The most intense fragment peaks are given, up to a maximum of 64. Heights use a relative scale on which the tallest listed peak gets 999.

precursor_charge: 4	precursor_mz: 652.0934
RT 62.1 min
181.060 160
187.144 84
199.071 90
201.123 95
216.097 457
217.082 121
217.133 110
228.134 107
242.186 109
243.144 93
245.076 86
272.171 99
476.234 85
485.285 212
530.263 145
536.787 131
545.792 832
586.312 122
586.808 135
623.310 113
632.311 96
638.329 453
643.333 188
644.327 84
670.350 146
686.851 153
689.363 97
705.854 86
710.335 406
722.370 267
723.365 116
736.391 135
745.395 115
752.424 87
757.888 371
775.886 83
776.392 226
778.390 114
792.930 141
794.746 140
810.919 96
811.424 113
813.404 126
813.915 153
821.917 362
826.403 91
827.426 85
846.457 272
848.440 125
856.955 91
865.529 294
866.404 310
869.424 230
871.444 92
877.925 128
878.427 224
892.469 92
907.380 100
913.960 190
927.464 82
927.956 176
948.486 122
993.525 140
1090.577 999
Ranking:
* LKPGDQLVSVNKESMIGVSFEEAK (confidence 0.90)
Modifications: none | Calculated mass: 2604.3469 Da | Precursor mass error: -0.9 ppm | Cleavages seen: 7 of 23 | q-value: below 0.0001 | From protein: Syntaxin-binding protein 4 (STXBP4, Q6ZWJ1) | Location: 64-87 | Species: Homo sapiens | Observed mass: 2604.344 Da | Order not fixed by the main ion series: L1-K2, P3-L7, S9-M15, I16-V18, E21-K24
Ions assigned:
201.12  y2-NH3
242.19  b2
476.23  y4
623.31  y5
710.34  y6
752.42  b7
775.89  y14-H2O^2
813.92  b15^2
869.42  y16-NH3^2
877.93  y16^2
878.43  y16^2 13C
927.46  y17^2

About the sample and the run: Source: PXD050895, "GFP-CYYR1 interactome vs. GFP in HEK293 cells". The sample analysed here came from Homo sapiens. Conditions of this sample: strain: HEK293; material: cell lysate; extract: GFP-Trap affinity pull-down. Proteolysis: trypsin. Precursors were fragmented using HCD; instrument: Q Exactive HF-X.